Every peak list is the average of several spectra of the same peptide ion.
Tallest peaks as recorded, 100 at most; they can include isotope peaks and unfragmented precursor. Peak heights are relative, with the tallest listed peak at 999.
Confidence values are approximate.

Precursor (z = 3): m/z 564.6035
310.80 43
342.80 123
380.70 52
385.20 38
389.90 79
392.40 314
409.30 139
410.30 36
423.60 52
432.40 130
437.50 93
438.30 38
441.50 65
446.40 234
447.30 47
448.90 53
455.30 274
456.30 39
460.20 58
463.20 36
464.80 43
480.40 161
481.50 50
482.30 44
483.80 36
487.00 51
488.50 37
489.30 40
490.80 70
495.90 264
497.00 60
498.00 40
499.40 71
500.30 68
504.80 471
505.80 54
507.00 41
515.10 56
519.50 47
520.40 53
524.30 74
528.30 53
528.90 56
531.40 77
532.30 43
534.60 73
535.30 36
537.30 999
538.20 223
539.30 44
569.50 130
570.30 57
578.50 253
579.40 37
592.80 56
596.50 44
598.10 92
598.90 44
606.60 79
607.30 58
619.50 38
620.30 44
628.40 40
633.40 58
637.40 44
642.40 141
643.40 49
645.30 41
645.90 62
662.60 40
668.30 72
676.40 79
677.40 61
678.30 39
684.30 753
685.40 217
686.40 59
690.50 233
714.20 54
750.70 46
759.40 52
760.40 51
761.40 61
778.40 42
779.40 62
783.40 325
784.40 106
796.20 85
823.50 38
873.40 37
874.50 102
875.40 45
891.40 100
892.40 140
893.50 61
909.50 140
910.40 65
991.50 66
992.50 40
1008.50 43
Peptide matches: {"QHHYETIVM(ox)GASFR": "secure"}
Modified residues: oxidation on M9
Calculated mass: 1690.7886 Da
Bonds covered: 5 of 13
Protein's organism: Escherichia coli
Order taken from the database: Q1-I7, S12-R14
Fragment assignments:
y6^2: 342.80
y7^2: 392.40
y3: 409.30
y3 M+1: 410.30
b7-H2O^2: 446.40
b7^2: 455.30
y4: 480.40
y4 M+1: 481.50
b8-H2O^2: 495.90
b8^2: 504.80
y5: 537.30
y5 M+1: 538.20
b9-H2O^2: 569.50
b9^2: 578.50
b11^2: 642.40
y6: 684.30
y6 M+1: 685.40
b6-H2O: 778.40
y7: 783.40
y7 M+1: 784.40
b7-NH3: 892.40
b7-NH3 M+1: 893.50
b7: 909.50
b7 M+1: 910.40
b8: 1008.50

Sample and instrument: Sample origin: Escherichia coli. Ion dissociation was performed by CID. Fragment tolerance: 0.5 m/z.